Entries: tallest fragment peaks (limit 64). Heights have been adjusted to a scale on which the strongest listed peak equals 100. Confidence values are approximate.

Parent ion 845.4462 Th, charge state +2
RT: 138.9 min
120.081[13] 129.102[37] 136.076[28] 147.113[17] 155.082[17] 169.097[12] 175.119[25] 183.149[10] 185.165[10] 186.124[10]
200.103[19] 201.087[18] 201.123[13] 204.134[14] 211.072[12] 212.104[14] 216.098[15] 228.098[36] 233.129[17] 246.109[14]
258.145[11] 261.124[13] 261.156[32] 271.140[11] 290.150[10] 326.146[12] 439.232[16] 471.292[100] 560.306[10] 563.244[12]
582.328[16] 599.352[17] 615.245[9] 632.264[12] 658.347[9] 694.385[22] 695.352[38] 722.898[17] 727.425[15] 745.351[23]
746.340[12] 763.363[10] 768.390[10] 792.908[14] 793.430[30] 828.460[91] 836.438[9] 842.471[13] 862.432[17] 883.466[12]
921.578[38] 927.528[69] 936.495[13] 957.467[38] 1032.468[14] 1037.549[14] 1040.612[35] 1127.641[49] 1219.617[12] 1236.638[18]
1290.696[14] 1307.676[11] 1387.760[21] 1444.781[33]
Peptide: [+57.0215]-STGPYSLVTQQPLGGK
Estimated probability: 45%
Peak labels: {"147.113": "y1", "204.134": "y2", "261.156": "y3", "471.292": "y5", "599.352": "y6", "828.460": "y8", "927.528": "y9", "1040.612": "y10", "1127.641": "y11", "1290.696": "y12", "1387.760": "y13", "694.385": "y13++", "1444.781": "y14", "722.898": "y14++", "246.109": "b2", "563.244": "b5", "763.363": "b7", "862.432": "b8", "129.102": "y1-H2O", "186.124": "y2-H2O", "582.328": "y6-NH3", "228.098": "b2-H2O", "632.264": "b6-H2O", "745.351": "b7-H2O", "836.438": "precursor-H2O++", "155.082": "internal GP", "201.123": "internal SL", "233.129": "internal PY-CO", "261.124": "internal PY", "560.306": "internal PYSLV", "136.076": "immonium Y"}

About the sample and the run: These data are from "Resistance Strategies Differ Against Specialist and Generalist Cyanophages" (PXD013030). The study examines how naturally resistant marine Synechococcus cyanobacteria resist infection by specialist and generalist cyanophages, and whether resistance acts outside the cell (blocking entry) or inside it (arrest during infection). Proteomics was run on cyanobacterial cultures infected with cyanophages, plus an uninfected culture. Conditions of this sample: organism: Synechococcus; treatment: cyanophage infection. Proteolytic enzyme: trypsin. Acquired on Q Exactive with HCD.